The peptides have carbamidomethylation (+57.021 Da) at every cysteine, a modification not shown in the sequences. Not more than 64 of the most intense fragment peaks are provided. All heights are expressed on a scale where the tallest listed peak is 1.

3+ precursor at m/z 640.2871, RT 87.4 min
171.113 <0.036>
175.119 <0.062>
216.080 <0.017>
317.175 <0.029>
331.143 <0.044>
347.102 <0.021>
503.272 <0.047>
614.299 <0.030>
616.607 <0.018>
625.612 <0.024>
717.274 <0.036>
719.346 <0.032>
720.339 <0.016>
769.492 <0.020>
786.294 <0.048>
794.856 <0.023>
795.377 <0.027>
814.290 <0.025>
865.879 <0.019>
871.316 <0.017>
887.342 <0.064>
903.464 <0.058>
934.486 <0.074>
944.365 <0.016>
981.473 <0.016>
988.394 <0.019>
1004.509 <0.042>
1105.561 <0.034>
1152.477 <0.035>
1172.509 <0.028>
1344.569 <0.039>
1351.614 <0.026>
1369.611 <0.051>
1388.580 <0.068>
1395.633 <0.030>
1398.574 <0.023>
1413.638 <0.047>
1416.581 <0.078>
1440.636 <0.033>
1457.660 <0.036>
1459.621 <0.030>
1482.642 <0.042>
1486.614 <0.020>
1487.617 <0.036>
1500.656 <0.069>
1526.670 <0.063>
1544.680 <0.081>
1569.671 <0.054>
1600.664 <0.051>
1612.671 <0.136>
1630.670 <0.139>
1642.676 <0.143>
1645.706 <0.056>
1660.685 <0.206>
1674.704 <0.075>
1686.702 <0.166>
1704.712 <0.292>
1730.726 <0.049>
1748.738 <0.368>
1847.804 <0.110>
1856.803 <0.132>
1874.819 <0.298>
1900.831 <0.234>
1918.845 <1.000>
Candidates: unassigned

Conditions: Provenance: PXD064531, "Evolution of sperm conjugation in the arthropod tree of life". The sample: organism: Cuerna striata; material: spermatostyles (pooled from several males); extract: SDS-PAGE gel slice, in-gel tryptic digest; fraction: gel slice 3. The digesting enzyme was trypsin. Recorded on Orbitrap Fusion Lumos.